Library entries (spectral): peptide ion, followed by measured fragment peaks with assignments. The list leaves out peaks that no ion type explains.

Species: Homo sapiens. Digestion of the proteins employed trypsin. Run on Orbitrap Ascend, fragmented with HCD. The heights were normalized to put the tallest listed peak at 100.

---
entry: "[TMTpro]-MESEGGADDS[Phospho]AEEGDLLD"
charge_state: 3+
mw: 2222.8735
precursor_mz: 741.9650
peakList:
  - [169.061, 8, "int. EG-H2O"]
  - [187.071, 8, "int. EG"]
  - [241.082, 14, "int. EE-H2O"]
  - [244.093, 7, "int. EGG"]
  - [247.129, 51, "y2"]
  - [259.092, 11, "int. EE"]
  - [301.114, 10, "int. GGAD"]
  - [302.098, 19, "int. ADD"]
  - [431.140, 9, "int. EEGD"]
  - [436.255, 46, "b1"]
  - [565.298, 74, "b2"]
  - [634.319, 31, "b3-H2O"]
  - [652.330, 51, "b3"]
  - [753.377, 15, "a4"]
  - [763.362, 19, "b4-H2O"]
  - [781.372, 100, "b4"]
  - [838.393, 49, "b5"]
  - [877.405, 10, "b6-H2O"]
  - [895.415, 84, "b6"]
  - [938.457, 13, "a7"]
  - [948.442, 11, "b7-H2O"]
  - [966.452, 85, "b7"]
  - [1063.470, 9, "b8-H2O"]
  - [1081.480, 60, "b8"]
  - [1196.506, 20, "b9"]
  - [1265.528, 17, "b10-H3PO4"]
  - [1336.565, 32, "b11-H3PO4"]
  - [1465.608, 8, "b12-H3PO4"]
  - [1563.585, 7, "b12"]
Assignment confidence: 0.99